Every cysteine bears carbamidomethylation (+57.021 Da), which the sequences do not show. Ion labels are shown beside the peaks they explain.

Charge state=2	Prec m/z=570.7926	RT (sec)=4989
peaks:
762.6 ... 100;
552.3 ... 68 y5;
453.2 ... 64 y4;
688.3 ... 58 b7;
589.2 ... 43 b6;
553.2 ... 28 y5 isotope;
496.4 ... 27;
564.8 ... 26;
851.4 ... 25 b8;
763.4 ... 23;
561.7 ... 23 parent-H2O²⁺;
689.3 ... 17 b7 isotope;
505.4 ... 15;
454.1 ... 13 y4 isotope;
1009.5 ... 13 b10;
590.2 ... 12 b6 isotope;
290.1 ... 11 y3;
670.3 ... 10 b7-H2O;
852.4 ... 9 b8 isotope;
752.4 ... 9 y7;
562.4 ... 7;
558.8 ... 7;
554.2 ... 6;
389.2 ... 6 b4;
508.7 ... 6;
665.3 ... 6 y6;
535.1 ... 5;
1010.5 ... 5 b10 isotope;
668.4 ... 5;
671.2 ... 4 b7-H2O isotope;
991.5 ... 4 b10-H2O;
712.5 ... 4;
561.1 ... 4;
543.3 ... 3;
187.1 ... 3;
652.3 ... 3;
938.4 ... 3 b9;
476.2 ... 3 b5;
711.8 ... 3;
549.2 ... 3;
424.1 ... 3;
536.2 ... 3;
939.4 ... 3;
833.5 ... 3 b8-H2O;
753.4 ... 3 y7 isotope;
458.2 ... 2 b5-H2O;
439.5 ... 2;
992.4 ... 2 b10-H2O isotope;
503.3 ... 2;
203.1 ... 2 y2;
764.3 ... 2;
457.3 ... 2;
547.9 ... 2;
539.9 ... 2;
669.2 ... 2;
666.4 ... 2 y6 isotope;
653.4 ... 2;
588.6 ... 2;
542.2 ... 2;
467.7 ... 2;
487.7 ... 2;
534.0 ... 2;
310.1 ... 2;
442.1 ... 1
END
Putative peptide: STAESIVYSAL
Confidence: very strong
Close rivals: none in contention
Modifications: none | Elemental formula: C50H81N11O19 | Calculated monoisotopic mass: 1139.5710 Da | Precursor mass error: -0.3 ppm | Share of listed intensity explained: 61% | Species: Escherichia coli | Precursor neutral mass: 1139.571 Da | Peptide ends: one end was not made by the enzyme | Order taken from the database: S1-E4

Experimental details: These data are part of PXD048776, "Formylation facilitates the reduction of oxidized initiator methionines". Sample: Escherichia coli. Sample conditions: method: C18 nanoLC, Orbitrap Fusion Lumos, positive mode, DDA CID. Protease: trypsin. Peptides were fragmented with CID. Fragment tolerance: 0.5 m/z.